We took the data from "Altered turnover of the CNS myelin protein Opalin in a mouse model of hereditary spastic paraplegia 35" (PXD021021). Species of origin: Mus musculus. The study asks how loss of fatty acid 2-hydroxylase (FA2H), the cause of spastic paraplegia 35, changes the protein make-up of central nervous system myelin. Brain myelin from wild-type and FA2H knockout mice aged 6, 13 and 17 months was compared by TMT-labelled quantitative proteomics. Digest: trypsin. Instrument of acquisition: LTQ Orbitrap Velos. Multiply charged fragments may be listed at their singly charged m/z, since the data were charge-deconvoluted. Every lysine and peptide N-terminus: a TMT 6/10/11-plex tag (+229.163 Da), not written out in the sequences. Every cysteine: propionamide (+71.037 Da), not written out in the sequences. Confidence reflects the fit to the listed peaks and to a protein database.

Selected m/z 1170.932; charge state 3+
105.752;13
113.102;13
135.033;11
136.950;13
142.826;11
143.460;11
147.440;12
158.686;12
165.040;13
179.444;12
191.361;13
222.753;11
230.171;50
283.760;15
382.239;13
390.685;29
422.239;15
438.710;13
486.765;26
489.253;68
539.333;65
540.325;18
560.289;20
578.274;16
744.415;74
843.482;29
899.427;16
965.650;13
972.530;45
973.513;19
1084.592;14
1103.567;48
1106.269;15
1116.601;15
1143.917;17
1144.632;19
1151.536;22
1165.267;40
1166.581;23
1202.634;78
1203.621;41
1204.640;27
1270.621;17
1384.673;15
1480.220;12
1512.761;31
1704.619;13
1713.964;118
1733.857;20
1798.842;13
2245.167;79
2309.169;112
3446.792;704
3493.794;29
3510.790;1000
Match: SGDAAIVEMVPGKPM(ox)CVESFSQYPPLGR
Estimated confidence: very likely, 90%
Mods: oxidation on M15
Chemical formula: C149[13C]8H250N36[15N]2O46S3
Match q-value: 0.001
Species: Mus musculus
Identified fragments:
* 3510.790 = parent
* 1713.964 = b13
* 2309.169 = y18
* 2245.167 = y18-CH4SO
* 1202.634 = b10
* 744.415 = b6
* 489.253 = b3
* 539.333 = y5
* 230.171 = intact tag
* 1103.567 = b9
* 972.530 = b8
* 1165.267 = parent-NH3+++
* 843.482 = b7
* 1204.640 = y19++
* 560.289 = b4
* 899.427 = y15++